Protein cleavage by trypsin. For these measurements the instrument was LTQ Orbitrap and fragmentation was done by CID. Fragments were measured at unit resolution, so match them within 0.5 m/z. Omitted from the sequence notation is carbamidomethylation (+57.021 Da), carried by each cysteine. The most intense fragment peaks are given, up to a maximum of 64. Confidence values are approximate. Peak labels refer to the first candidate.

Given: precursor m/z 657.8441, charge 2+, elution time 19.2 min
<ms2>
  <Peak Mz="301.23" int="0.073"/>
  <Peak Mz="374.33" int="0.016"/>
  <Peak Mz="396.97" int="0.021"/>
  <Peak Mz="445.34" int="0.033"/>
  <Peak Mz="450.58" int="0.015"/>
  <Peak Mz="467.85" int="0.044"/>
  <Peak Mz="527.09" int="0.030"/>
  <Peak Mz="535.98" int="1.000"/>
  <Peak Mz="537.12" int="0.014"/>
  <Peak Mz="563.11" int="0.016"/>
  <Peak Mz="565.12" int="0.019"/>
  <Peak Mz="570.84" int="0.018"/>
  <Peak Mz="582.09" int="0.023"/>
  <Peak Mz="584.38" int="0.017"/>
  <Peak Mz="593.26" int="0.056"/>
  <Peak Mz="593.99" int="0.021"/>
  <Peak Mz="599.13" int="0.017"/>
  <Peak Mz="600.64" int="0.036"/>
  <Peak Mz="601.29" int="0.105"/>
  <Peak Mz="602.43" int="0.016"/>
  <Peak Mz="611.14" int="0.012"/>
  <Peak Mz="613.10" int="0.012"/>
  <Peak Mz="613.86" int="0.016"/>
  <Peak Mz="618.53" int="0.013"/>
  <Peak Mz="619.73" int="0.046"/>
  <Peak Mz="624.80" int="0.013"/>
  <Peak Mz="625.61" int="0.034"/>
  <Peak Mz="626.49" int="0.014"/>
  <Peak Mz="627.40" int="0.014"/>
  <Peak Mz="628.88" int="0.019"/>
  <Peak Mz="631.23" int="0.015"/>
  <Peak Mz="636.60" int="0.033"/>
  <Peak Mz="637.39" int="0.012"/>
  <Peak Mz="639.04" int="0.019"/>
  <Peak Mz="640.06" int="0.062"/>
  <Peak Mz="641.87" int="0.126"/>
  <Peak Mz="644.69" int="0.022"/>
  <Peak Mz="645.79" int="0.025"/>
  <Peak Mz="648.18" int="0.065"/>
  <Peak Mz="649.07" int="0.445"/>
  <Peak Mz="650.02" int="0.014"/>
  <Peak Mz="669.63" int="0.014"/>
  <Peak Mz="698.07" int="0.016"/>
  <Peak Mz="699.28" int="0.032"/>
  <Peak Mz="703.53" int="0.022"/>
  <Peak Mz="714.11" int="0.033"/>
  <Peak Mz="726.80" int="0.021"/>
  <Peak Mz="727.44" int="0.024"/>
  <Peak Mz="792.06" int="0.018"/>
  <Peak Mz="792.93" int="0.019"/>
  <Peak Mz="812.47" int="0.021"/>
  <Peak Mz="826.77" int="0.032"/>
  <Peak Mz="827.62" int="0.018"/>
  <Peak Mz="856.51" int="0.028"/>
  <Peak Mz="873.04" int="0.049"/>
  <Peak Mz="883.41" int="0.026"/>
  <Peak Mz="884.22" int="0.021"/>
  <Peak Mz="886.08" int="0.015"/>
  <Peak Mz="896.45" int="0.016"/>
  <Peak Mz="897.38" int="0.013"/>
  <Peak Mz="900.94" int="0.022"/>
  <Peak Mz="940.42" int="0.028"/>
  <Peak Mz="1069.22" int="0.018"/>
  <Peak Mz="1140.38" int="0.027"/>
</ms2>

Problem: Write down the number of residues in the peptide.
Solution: It contains 12 residues.

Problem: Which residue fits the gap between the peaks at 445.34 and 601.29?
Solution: Between the peaks lies a gap of 155.95, matching arginine (R), for which the residue mass is 156.10.

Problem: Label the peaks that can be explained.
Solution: 535.98 is y10++; 649.07 is p-H2O++; 601.29 is y5; 593.26 is y11++; 445.34 is y4; 714.11 is b7; 699.28 is y6-NH3; 940.42 is y9-NH3; 1140.38 is b11; 883.41 is y8-NH3; 812.47 is y7-NH3; 396.97 is b4-H2O; 602.43 is y5 iso1

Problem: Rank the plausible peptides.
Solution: EDLGALDRAQAR
Conf.: very high

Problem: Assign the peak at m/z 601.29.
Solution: The peak at m/z 601.29 comes from y5, that is, the last 5 residues (RAQAR), charge 1+.